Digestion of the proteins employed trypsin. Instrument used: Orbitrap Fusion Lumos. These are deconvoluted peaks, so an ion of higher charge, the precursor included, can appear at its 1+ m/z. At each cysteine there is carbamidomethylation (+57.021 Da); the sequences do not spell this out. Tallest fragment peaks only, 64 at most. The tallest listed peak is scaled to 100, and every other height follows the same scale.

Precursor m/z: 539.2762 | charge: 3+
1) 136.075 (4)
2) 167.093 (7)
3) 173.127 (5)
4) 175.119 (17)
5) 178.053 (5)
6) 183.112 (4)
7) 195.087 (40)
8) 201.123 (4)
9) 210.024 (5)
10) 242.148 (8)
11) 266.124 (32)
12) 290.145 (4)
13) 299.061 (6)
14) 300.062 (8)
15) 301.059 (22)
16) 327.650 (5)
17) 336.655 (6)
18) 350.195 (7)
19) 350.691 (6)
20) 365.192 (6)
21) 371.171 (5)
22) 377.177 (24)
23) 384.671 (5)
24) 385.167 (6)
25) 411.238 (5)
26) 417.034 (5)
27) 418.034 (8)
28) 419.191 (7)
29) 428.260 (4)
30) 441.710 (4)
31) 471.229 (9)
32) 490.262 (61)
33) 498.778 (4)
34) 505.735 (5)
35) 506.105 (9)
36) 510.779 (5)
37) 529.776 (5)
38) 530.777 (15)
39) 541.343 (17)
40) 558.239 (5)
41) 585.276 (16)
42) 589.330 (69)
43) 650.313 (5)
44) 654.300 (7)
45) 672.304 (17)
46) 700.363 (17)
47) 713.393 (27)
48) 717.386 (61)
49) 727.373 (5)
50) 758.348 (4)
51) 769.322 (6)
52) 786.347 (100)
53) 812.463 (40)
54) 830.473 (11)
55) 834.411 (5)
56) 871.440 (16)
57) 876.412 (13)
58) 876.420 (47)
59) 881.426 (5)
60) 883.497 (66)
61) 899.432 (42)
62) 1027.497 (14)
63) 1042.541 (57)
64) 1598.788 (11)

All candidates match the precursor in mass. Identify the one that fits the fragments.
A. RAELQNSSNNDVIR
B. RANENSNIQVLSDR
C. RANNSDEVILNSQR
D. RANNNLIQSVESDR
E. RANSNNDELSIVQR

B. Matched fragment ions of the b and y series: 1 for A, 14 for B, 1 for C, 3 for D and 1 for E.

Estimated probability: 99%
Explained peaks: 173.127 (internal LS-CO), 175.119 (y1), 183.112 (internal LS-H2O), 201.123 (internal LS), 242.148 (internal IQ), 290.145 (y2), 327.650 (b6-H2O 2+), 336.655 (b6 2+), 350.195 (y6-H2O 2+), 377.177 (y3), 384.671 (b7-H2O 2+), 385.167 (b7-NH3 2+), 441.710 (b8-NH3 2+), 471.229 (b4), 490.262 (y4), 505.735 (b9-NH3 2+), 585.276 (b5), 589.330 (y5), 654.300 (b6-H2O), 672.304 (b6), 700.363 (y6-NH3), 717.386 (y6), 758.348 (a7), 769.322 (b7-NH3), 786.347 (b7), 812.463 (y7-H2O), 830.473 (y7), 871.440 (a8), 881.426 (b8-H2O), 899.432 (b8), 1027.497 (b9)